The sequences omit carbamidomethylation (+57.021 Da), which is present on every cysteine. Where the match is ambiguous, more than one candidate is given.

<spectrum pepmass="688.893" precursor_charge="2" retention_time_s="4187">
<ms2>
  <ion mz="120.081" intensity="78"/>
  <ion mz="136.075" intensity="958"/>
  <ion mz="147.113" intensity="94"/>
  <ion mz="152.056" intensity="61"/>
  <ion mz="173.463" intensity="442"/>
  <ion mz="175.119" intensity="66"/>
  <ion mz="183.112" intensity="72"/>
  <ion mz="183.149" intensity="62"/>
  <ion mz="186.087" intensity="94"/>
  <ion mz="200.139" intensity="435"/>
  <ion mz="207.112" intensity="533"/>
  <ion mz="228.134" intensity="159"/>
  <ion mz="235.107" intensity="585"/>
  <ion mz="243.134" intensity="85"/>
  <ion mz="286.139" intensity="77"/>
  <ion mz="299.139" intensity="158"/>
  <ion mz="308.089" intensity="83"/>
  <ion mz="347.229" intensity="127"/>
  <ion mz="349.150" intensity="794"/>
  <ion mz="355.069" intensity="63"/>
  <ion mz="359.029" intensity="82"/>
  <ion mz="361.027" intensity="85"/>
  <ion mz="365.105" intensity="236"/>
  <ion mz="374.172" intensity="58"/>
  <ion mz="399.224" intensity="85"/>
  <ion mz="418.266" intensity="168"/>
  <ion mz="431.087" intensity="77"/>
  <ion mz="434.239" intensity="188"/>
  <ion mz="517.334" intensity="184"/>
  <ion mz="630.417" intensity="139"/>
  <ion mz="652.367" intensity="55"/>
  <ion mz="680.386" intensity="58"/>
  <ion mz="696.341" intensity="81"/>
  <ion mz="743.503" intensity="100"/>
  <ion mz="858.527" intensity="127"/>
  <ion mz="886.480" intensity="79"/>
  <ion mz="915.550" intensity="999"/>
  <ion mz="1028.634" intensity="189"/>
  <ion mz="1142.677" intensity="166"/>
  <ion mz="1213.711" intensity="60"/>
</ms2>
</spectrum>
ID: unidentified

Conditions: The peptides result from digestion with trypsin. Fragmentation was carried out by HCD, with Orbitrap Fusion as the instrument.